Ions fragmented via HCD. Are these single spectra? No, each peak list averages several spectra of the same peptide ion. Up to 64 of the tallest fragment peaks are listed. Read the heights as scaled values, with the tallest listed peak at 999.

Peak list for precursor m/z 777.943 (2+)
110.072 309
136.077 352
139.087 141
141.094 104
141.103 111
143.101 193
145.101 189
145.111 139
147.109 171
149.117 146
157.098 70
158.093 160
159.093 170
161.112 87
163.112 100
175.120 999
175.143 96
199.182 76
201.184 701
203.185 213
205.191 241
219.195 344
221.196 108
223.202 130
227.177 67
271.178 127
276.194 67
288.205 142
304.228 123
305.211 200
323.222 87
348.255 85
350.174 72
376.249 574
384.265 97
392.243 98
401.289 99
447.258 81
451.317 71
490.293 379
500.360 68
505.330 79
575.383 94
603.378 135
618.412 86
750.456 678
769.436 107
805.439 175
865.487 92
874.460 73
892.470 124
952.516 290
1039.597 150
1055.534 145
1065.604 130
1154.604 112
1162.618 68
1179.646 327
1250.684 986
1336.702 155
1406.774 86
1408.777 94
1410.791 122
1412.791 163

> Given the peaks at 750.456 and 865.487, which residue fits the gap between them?
gap=115.031; residue=aspartate (D); residue mass=115.027

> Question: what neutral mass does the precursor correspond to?
1553.871 Da, calculated as (m/z − 1.00728) × 2.

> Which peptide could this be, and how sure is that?
1) [iTRAQ8plex]-ANISDSYVLLR [0.99]

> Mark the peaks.
136.077: Y immonium; 158.093: y1-NH3; 175.120: y1; 199.182: internal LL-CO; 227.177: internal LL; 271.178: y2-NH3; 288.205: y2; 305.211: whole tag; 348.255: a1; 350.174: internal SYV; 376.249: b1; 384.265: y3-NH3; 401.289: y3; 490.293: b2; 500.360: y4; 575.383: a3; 603.378: b3; 750.456: y6; 769.436: prec-NH3++; 805.439: b5; 865.487: y7; 874.460: b6-H2O; 892.470: b6; 952.516: y8; 1055.534: b7; 1065.604: y9; 1154.604: b8; 1162.618: y10-NH3; 1179.646: y10; 1250.684: b9-NH3

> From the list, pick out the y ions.
y1, y2, y3, y4, y6, y7, y8, y9 and y10.

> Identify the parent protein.
SsrA-binding protein (smpB, P0A832), residues 49 to 59.

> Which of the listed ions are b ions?
b1, b2, b3, b5, b6, b7 and b8.

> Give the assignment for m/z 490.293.
The ion observed at m/z 490.293 is b2. It represents the first 2 residues (AN), charge 1+.